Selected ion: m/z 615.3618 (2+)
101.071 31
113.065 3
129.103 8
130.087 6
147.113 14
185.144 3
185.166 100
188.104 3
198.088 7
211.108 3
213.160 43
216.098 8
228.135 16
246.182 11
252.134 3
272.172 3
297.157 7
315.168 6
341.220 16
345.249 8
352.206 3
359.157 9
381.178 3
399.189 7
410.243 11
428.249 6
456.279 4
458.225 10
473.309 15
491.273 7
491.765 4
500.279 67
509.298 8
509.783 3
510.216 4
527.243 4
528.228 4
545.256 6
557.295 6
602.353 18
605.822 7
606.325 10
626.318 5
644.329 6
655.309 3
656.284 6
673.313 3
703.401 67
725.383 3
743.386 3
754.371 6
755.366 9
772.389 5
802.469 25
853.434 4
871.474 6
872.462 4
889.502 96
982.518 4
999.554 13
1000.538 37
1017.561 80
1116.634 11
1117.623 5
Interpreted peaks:
147.113,y1
246.182,y2
345.249,y3
473.309,y4
602.353,y5
703.401,y6
352.206,y6 2+
802.469,y7
889.502,y8
1017.561,y9
1116.634,y10
213.160,b2
341.220,b3
428.249,b4
129.103,y1-H2O
130.087,y1-NH3
456.279,y4-NH3
999.554,y9-H2O
1000.538,y9-NH3
500.279,y9-H2O 2+
410.243,b4-H2O
185.166,a2
188.104,int. QS-CO
198.088,int. QS-H2O
216.098,int. QS
228.135,int. VQ
297.157,int. VQS-H2O
315.168,int. VQS
359.157,int. TEQ
458.225,int. VTEQ
101.071,Imm-Q
Best match: IVQSVTEQVVK
Conf.: 0.99
Elemental formula: C54H96N14O18; Theoretical neutral mass: 1228.7027 Da; Error: +5.2 ppm; Cleavages seen: 10 of 10; Source protein: Malate dehydrogenase (mdh, A0A1M6BJ77); Measured neutral mass: 1228.709 Da; Order not fixed by the main ion series: none

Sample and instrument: The sample was sourced from Desulfofundulus sp. TPOSR. Sample details: strain: TPOSR (DSM 110707); genome: GCF_011393055.1; material: cells; treatment: lactate (20 mM) as electron donor; time: mid-exponential phase. Protein cleavage by trypsin. The instrument in this experiment was Orbitrap Exploris 480; ions were fragmented by HCD.